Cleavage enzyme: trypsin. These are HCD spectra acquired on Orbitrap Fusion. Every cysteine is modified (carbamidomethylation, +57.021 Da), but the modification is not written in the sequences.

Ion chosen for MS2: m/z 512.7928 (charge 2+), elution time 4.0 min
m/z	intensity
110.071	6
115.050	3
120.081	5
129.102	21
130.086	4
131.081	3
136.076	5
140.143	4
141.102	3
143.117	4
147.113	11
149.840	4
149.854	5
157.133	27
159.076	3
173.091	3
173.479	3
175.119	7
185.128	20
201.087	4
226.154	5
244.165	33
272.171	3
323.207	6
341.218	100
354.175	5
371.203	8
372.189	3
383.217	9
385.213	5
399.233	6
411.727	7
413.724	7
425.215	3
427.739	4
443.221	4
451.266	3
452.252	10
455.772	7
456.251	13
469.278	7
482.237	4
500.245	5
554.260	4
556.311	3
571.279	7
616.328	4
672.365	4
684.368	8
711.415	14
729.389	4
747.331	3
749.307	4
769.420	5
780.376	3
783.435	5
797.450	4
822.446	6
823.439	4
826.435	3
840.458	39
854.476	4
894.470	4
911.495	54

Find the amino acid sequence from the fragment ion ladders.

Neutral mass 1023.571 Da (precursor m/z 512.7928, 2+).

Here is the y series, read from the C-terminus and starting from water plus a proton (19.018):
y1 147.113: +128.095 = K
y2 244.165: +97.052 = P
y3 341.218: +97.053 = P
y4 469.278: +128.060 = Q
y 711.415: +242.137 = a gap, perhaps E + L/I, or K + N
y 840.458: +129.043 = E
y 911.495: +71.037 = A
Mass difference, last y ion to MH+: 113.08 = L/I

b series from the N-terminal end, starting value H+ (1.007):
b2 185.128: +184.121 = a gap, perhaps A + L/I
b 556.311: +371.183 = a stretch that the mass alone does not identify
b 684.368: +128.057 = Q
From the last b ion up to MH+ less water: 322.20 = a stretch that the mass alone does not identify

What the steps support is LAE[gap 242.137]QPPK; they leave the rest open. L = Leu or Ile.

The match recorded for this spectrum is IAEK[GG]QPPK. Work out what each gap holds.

242.137 Da is K[GG], whose residues add up to 242.138.
Its calculated mass is 1023.571 Da, and the precursor gives 1023.571.

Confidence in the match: 99%
Annotation:
ion	m/z
y1-H2O+	129.102
y1-NH3+	130.086
y1+	147.113
a2+	157.133
internal AE-CO	173.091
b2+	185.128
internal AE	201.087
y2-H2O+	226.154
y2+	244.165
y3-H2O+	323.207
y3+	341.218
internal EK[GG]-H2O	354.175
internal K[GG]Q	371.203
internal EK[GG]	372.189
y6-H2O++	411.727
y4-H2O+	451.266
y4-NH3+	452.252
y7++	456.251
y4+	469.278
internal EK[GG]Q-H2O	482.237
internal EK[GG]Q	500.245
b4+	556.311
b5+	684.368
y5+	711.415
y6-H2O+	822.446
y6-NH3+	823.439
y6+	840.458
y7-NH3+	894.470
y7+	911.495